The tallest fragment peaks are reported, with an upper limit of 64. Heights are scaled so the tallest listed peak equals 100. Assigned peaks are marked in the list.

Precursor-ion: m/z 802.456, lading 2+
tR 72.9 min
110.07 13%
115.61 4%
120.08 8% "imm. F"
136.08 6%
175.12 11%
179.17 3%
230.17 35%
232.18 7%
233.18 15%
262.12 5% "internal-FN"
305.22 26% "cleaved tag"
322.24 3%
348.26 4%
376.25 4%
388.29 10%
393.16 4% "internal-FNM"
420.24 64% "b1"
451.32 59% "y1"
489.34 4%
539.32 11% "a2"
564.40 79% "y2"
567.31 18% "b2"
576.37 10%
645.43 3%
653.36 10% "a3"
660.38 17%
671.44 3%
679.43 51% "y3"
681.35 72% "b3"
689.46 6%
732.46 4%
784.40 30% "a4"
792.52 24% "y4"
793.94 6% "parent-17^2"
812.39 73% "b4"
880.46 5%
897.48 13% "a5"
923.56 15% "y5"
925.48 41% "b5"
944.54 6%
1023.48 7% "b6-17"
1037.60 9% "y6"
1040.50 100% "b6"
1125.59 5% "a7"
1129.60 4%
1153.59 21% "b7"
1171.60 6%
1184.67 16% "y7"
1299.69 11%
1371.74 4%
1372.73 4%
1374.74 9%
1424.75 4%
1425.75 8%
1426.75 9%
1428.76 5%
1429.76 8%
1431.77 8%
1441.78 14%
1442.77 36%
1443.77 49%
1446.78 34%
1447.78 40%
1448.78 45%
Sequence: (+304.21)-DFNMIDLK(+304.21), 0.99
PTMs: a TMTpro tag on the N-terminus and a TMTpro tag on K8; Calculated mass: 1602.8937 Da; Explained intensity: 62%; Bond coverage: 7 of 7; Protein: DNA-directed RNA polymerase I subunit RPA1 (POLR1A, O95602); Taxon: Homo sapiens

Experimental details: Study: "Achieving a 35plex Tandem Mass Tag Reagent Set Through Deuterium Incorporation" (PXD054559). The sample was prepared from Homo sapiens. The study extends TMTpro isobaric tagging to a 35-plex set by adding deuterium-containing reporter variants, normalising non-deuterated and deuterated channels as separate sub-plexes joined by a bridge channel. The approach was applied to compare protein expression between human cell lines and to a cysteine chemoproteomics experiment for compounds binding Pin1 cysteine-113. Proteolysis: trypsin. Note that fragmentation was by HCD.